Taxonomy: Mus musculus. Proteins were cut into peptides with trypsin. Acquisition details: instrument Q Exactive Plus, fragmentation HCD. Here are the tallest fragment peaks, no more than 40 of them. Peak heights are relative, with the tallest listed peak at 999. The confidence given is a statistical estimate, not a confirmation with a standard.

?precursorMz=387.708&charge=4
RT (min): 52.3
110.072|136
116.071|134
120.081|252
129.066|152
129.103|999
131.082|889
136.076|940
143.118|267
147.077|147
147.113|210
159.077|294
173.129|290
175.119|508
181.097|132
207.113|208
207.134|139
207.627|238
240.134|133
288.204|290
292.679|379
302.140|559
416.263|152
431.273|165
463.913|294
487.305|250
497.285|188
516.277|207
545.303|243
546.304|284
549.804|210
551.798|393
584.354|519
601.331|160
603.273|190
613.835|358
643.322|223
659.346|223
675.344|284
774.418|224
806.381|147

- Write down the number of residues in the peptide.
  Its length is 14 residues.

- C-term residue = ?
  Arginine (R).

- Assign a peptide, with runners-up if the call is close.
    ASSTVAEKVEDQKR (0.99)

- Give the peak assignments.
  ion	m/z
a2	131.082
b2	159.077
y1	175.119
y3-NH3++	207.627
y3	431.273
y12+++	463.913
y8++	516.277
y4	546.304
y9++	551.798
y10++	601.331
y5	675.344
y6	774.418

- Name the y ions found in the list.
  y1, y3, y4, y5, y6, y8, y9, y10 and y12.

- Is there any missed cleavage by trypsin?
  It contains 2, located after K8 and K13.